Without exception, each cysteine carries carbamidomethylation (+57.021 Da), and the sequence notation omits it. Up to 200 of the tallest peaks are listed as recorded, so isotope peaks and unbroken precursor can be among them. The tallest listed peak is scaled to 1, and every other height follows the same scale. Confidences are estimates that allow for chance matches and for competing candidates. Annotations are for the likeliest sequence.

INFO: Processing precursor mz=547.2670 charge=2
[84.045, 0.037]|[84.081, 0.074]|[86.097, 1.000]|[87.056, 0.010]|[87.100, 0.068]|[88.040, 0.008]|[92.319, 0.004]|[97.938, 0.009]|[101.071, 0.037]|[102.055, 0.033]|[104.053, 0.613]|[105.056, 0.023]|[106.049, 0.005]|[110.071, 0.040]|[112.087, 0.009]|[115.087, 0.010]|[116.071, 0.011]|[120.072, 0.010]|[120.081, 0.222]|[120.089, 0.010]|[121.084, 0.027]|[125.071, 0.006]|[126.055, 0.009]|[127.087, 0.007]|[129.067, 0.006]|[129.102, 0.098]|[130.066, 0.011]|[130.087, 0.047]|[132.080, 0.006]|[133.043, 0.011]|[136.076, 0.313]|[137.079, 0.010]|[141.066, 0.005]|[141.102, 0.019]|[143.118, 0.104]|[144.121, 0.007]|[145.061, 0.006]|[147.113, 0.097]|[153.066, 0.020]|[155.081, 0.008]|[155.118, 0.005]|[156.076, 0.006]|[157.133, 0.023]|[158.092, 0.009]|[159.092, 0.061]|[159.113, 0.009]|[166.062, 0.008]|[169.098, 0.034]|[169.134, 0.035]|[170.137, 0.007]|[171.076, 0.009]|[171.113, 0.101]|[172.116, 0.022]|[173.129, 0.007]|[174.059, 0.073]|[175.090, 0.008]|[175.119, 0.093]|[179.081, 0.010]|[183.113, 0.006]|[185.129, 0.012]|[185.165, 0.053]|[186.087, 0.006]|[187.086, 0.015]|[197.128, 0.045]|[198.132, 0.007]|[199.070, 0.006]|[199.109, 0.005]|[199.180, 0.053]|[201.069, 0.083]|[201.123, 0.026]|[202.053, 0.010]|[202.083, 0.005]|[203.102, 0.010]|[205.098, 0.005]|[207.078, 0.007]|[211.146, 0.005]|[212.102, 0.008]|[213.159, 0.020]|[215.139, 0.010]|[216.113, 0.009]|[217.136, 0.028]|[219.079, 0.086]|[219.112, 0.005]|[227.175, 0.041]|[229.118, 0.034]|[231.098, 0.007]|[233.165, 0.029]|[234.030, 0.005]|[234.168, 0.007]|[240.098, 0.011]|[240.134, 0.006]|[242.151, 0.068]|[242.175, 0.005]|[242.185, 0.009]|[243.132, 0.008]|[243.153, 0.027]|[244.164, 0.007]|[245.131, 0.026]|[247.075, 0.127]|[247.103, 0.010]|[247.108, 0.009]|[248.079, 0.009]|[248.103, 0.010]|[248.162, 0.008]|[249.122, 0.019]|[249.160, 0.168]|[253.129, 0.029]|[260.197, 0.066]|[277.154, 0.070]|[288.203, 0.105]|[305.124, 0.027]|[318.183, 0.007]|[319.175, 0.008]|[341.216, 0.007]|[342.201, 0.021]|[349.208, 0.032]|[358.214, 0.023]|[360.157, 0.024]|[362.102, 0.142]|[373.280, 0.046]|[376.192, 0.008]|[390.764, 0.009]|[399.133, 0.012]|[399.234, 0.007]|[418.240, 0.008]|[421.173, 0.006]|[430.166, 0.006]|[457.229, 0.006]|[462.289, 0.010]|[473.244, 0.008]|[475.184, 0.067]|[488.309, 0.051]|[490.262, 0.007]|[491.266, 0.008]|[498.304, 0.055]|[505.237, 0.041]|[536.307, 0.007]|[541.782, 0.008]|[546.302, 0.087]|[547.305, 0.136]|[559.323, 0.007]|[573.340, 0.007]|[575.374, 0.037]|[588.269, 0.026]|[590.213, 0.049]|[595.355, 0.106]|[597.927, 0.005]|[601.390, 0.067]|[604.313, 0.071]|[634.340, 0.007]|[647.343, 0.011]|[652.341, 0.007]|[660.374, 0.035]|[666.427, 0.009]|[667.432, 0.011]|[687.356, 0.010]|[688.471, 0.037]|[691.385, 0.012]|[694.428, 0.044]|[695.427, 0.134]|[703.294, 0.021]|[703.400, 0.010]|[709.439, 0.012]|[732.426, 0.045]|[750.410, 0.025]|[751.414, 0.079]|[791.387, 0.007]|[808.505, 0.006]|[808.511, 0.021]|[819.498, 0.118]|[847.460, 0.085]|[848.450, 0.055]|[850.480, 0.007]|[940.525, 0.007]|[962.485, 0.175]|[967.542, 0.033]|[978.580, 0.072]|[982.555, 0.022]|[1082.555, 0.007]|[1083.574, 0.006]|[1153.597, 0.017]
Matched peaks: [(84.081, "imm K-NH3"), (86.097, "imm L/I"), (87.100, "imm L/I isotope"), (88.040, "imm D"), (104.053, "imm M"), (105.056, "imm M isotope"), (129.102, "y1-H2O"), (130.087, "y1-NH3"), (147.113, "y1"), (199.180, "internal IL-CO"), (201.123, "internal ID-CO"), (217.136, "internal MI-CO"), (219.079, "a2"), (227.175, "internal IL"), (229.118, "internal ID"), (242.185, "y2-H2O"), (245.131, "internal MI"), (247.075, "b2"), (248.079, "b2 isotope"), (260.197, "y2"), (342.201, "internal IDI"), (360.157, "internal DMI"), (362.102, "b3"), (373.280, "y3"), (473.244, "internal MIDI"), (475.184, "internal DDMI"), (488.309, "y4"), (601.390, "y5"), (732.426, "y6"), (847.460, "y7"), (962.485, "y8")]
Best match: MDDMIDILK
ID confidence: 99%
Matched intensity: 44% | Bonds covered: 8 of 8 | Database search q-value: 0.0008 | Residues whose order the peaks leave open: none

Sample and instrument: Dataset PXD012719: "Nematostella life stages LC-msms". The analysed material came from Nematostella vectensis. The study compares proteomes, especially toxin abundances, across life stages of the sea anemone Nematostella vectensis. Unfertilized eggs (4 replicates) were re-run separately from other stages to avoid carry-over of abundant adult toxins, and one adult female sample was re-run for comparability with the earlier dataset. The protease here was trypsin. The instrument in this experiment was Q Exactive. Charge deconvolution was applied to those fragments whose charge was readable.